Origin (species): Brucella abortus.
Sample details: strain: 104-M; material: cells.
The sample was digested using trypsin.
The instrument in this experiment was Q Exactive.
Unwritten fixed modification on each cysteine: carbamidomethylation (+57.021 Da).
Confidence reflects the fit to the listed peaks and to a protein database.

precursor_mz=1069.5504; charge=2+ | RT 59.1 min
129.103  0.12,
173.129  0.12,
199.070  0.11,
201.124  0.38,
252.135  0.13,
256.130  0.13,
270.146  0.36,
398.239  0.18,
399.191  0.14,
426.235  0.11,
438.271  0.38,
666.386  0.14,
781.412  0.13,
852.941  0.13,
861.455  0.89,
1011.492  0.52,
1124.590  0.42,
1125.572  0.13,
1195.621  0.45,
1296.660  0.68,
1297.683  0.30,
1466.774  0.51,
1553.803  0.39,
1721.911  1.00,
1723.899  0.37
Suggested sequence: VTSEPASGLTALTEDLDYKK, probability 99%
Mods: none
Chemical formula: C93H152N22O35
Mass error: +3.4 ppm
Matched intensity: 85%
Backbone bonds with an ion: 11 of 19
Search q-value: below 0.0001
Protein's organism: Brucella abortus
Fragment matches:
129.103  y1-H2O
173.129  a2
201.124  b2
256.130  internal PAS
270.146  b3-H2O
399.191  b4-H2O
426.235  internal PASGL
438.271  y3
666.386  y5
781.412  y6
852.941  y16-NH3^2+
861.455  y16^2+
1011.492  y8
1124.590  y9
1195.621  y10
1296.660  y11
1466.774  y13
1553.803  y14
1721.911  y16